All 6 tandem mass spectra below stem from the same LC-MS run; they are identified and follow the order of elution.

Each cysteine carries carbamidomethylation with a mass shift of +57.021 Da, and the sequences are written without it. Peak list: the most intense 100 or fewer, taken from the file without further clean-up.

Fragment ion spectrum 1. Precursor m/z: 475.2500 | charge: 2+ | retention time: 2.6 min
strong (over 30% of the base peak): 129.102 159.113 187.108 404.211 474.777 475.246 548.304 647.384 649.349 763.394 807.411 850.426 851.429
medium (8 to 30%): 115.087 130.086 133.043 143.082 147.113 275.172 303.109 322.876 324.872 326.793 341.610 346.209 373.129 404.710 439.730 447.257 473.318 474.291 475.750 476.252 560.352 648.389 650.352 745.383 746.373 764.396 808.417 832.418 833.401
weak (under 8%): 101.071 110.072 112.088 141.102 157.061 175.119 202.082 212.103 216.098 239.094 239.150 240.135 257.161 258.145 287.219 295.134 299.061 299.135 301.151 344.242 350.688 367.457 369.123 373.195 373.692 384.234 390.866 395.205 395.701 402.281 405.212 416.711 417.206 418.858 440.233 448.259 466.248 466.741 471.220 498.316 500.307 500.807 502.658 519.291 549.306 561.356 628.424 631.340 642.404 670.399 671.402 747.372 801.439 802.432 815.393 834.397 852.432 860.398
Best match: VSNTTTAQK - fairly confident
Cleavages seen: 8 of 8
Assigned peaks:
y1 147.113
y2 275.172
y3 346.209
y4 447.257
y5 548.304
y6 649.349
y7 763.394
y8 850.426
b2 187.108
b3 301.151
y1-H2O 129.102
y1-NH3 130.086
y2-H2O 257.161
y2-NH3 258.145
y6-H2O 631.340
y7-H2O 745.383
y7-NH3 746.373
y7-H2O++ 373.195
y8-H2O 832.418
y8-NH3 833.401
y8-H2O++ 416.711
y8-NH3++ 417.206
a2 159.113
p-H2O++ 466.248
p-NH3++ 466.741
internal SN 202.082
internal NT 216.098
Q immonium 101.071
y4 isotope 448.259
y5 isotope 549.306
y6 isotope 650.352
y7-NH3 isotope 747.372
y7 isotope 764.396
y8-NH3 isotope 834.397
y8 isotope 851.429
y8 2nd isotope 852.432

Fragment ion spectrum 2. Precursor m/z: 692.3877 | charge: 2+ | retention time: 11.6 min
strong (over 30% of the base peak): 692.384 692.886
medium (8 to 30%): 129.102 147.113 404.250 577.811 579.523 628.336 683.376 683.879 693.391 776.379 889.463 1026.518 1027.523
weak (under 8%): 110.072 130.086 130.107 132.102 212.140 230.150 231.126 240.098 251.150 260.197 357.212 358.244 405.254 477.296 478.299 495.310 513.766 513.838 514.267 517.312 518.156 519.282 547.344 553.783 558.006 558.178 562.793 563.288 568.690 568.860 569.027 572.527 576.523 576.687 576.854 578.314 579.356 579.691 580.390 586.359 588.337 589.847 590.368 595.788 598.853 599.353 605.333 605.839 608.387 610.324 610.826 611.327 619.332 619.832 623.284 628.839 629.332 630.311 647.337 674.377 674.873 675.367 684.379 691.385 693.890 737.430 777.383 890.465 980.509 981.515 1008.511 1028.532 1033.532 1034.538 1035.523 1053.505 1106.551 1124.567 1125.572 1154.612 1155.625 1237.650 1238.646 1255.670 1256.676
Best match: KTKHLEQN[+0.9840]GSLK - confident
Cleavages seen: 10 of 11
Assigned peaks:
y1 147.113
y2 260.197
y4 404.250
y5 519.282
y6 647.337
y7 776.379
y8 889.463
y9 1026.518
y9++ 513.766
y10 1154.612
y10++ 577.811
y11 1255.670
y11++ 628.336
b2 230.150
b3 358.244
b4 495.310
b5 608.387
b6 737.430
b8 980.509
b10 1124.567
b10++ 562.793
b11 1237.650
b11++ 619.332
y1-H2O 129.102
y1-NH3 130.086
y6-H2O 629.332
y6-NH3 630.311
y9-H2O 1008.511
b2-H2O 212.140
b4-H2O 477.296
b5-H2O 590.368
b10-H2O 1106.551
b10-H2O++ 553.783
b11-H2O++ 610.324
a5 580.390
p-H2O++ 683.376
p-NH3++ 683.879
p++ 692.384
internal HL 251.150
H immonium 110.072
y1-H2O isotope 130.107
y4 isotope 405.254
b4-H2O isotope 478.299
y9++ isotope 514.267
y10++ isotope 578.314
b11-H2O++ isotope 610.826
b11-H2O++ 2nd isotope 611.327
b11++ isotope 619.832
y11++ isotope 628.839
p-NH3++ isotope 684.379
p++ isotope 692.886
p++ 2nd isotope 693.391
p++ 3rd isotope 693.890
y7 isotope 777.383
y8 isotope 890.465
b8 isotope 981.515
y9 isotope 1027.523
y9 2nd isotope 1028.532
b10 isotope 1125.572
y10 isotope 1155.625
b11 isotope 1238.646
y11 isotope 1256.676

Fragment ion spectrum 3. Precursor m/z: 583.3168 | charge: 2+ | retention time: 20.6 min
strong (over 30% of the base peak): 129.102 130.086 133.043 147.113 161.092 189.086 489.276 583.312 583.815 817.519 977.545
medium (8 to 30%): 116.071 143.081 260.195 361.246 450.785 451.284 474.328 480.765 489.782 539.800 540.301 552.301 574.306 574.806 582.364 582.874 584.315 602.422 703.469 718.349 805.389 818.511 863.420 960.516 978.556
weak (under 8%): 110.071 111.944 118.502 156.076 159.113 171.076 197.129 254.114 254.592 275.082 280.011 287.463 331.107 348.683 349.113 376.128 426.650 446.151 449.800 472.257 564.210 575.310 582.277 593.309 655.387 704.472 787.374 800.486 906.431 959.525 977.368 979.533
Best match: STCNTKLTLK - confident
Cleavages seen: 9 of 9
Assigned peaks:
y1 147.113
y2 260.195
y3 361.246
y4 474.328
y5 602.422
y6 703.469
y7 817.519
y8 977.545
y8++ 489.276
y9++ 539.800
b2 189.086
b3 349.113
b5 564.210
b7 805.389
b8 906.431
y1-H2O 129.102
y1-NH3 130.086
y7-NH3 800.486
y8-H2O 959.525
y8-NH3 960.516
y8-NH3++ 480.765
b2-H2O 171.076
b3-H2O 331.107
b7-H2O 787.374
a2 161.092
p-H2O++ 574.306
p++ 583.312
internal CN 275.082
internal TCN 376.128
C(cam) immonium 133.043
y8++ isotope 489.782
y9++ isotope 540.301
p-H2O++ isotope 574.806
p-H2O++ 2nd isotope 575.310
p++ isotope 583.815
p++ 2nd isotope 584.315
y6 isotope 704.472
y8 isotope 978.556

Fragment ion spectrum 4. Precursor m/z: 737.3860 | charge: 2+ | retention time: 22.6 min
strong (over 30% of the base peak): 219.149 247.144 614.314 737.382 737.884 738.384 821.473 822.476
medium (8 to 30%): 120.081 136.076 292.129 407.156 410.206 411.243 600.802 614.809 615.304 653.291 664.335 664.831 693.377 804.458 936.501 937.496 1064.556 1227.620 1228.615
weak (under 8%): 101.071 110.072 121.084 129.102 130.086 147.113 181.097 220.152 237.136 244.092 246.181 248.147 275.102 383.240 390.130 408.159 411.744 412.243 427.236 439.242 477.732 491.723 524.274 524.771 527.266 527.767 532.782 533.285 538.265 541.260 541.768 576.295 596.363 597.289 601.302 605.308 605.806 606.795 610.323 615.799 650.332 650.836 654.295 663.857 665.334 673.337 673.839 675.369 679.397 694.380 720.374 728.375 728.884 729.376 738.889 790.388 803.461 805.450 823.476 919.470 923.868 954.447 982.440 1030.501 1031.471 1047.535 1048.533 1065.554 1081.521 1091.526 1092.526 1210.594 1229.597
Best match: FVYQDPQGRHVK - confident
Cleavages seen: 8 of 11
Assigned peaks:
y1 147.113
y2 246.181
y3 383.240
y5 596.363
y7 821.473
y7++ 411.243
y8 936.501
y9 1064.556
y9++ 532.782
y10 1227.620
y10++ 614.314
b2 247.144
b3 410.206
b4 538.265
b5 653.291
b9 1091.526
b11++ 664.335
y1-H2O 129.102
y1-NH3 130.086
y8-NH3 919.470
y9-NH3 1047.535
y9-NH3++ 524.274
y10-H2O++ 605.308
y10-NH3++ 605.806
a2 219.149
p-H2O++ 728.375
p++ 737.382
internal HV 237.136
internal QD 244.092
internal YQ 292.129
internal YQD 407.156
internal PQGR 439.242
internal PQGRH 576.295
internal PQGRHV 675.369
Q immonium 101.071
H immonium 110.072
F immonium 120.081
Y immonium 136.076
F immonium isotope 121.084
a2 isotope 220.152
b2 isotope 248.147
internal YQD isotope 408.159
y7++ isotope 411.744
y7++ 2nd isotope 412.243
y9-NH3++ isotope 524.771
y9++ isotope 533.285
b5 isotope 654.295
b11++ isotope 664.831
b11++ 2nd isotope 665.334
p++ isotope 737.884
p++ 2nd isotope 738.384
p++ 3rd isotope 738.889
y7 isotope 822.476
y7 2nd isotope 823.476
y8 isotope 937.496
y9-NH3 isotope 1048.533
y9 isotope 1065.554
b9 isotope 1092.526
y10 isotope 1228.615

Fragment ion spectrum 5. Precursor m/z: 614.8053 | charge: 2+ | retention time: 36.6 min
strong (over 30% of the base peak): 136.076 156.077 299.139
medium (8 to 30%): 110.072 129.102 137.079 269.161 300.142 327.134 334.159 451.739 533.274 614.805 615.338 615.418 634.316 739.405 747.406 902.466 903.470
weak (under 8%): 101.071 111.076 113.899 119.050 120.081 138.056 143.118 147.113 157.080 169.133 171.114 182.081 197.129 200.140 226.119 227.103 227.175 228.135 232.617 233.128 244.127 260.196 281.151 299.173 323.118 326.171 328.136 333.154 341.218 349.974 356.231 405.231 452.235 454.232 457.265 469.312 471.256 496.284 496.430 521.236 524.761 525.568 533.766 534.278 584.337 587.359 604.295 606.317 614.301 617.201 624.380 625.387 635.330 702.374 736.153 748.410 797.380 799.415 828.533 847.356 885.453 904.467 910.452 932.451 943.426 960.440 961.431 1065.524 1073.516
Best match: YYYDKNIIH - confident
Cleavages seen: 8 of 8
Assigned peaks:
y1 156.077
y2 269.161
y4 496.284
y5 624.380
y6 739.405
y7 902.466
y7++ 451.739
y8 1065.524
y8++ 533.274
b2 327.134
b6 847.356
b7 960.440
b8 1073.516
y7-NH3 885.453
y8-NH3++ 524.761
b7-NH3 943.426
a2 299.139
a7 932.451
internal NI-CO 200.140
internal II 227.175
internal NI 228.135
internal DK 244.127
internal NII 341.218
internal KNII 469.312
internal DKNI 471.256
internal YDKN 521.236
H immonium 110.072
Y immonium 136.076
H immonium isotope 111.076
Y immonium isotope 137.079
y1 isotope 157.080
a2 isotope 300.142
b2 isotope 328.136
y5 isotope 625.387
y7 isotope 903.470
y7 2nd isotope 904.467

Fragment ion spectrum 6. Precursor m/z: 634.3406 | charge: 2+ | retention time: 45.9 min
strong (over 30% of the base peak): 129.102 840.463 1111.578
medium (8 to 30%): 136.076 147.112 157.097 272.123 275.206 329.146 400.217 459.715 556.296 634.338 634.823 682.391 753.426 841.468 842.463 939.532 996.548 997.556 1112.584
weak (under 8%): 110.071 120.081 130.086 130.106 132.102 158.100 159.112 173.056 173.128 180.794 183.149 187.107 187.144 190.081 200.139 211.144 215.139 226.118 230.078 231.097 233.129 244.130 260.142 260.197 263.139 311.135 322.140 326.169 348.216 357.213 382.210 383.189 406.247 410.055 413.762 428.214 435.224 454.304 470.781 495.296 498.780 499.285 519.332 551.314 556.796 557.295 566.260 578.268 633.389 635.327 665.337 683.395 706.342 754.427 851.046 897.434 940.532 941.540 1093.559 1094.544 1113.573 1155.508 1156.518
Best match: GVDGVSAYLMKK - confident
Cleavages seen: 10 of 11
Assigned peaks:
y1 147.112
y2 275.206
y3 406.247
y4 519.332
y5 682.391
y6 753.426
y7 840.463
y8 939.532
y9 996.548
y9++ 498.780
y10 1111.578
y10++ 556.296
b2 157.097
b3 272.123
b4 329.146
b5 428.214
y1-NH3 130.086
y10-H2O 1093.559
y10-NH3 1094.544
b4-H2O 311.135
a2 129.102
a3 244.130
a5 400.217
p++ 634.338
internal VS-CO 159.112
internal DG 173.056
internal VS 187.107
internal MK 260.142
internal SAY 322.140
internal SAYL 435.224
Y immonium 136.076
a2 isotope 130.106
b2 isotope 158.100
y9++ isotope 499.285
y10++ isotope 556.796
y10++ 2nd isotope 557.295
y5 isotope 683.395
y6 isotope 754.427
y7 isotope 841.468
y7 2nd isotope 842.463
y8 isotope 940.532
y8 2nd isotope 941.540
y9 isotope 997.556
y10 isotope 1112.584

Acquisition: The sample was obtained from Homo sapiens. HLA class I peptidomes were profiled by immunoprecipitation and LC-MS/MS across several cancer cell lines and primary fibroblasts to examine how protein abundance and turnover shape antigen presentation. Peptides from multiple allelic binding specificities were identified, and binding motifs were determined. HLA class I complexes immunoaffinity purified from cells, peptides eluted; some samples SILAC labelled or SCX fractionated; LC-MS/MS on Q Exactive. Ion dissociation was performed by HCD.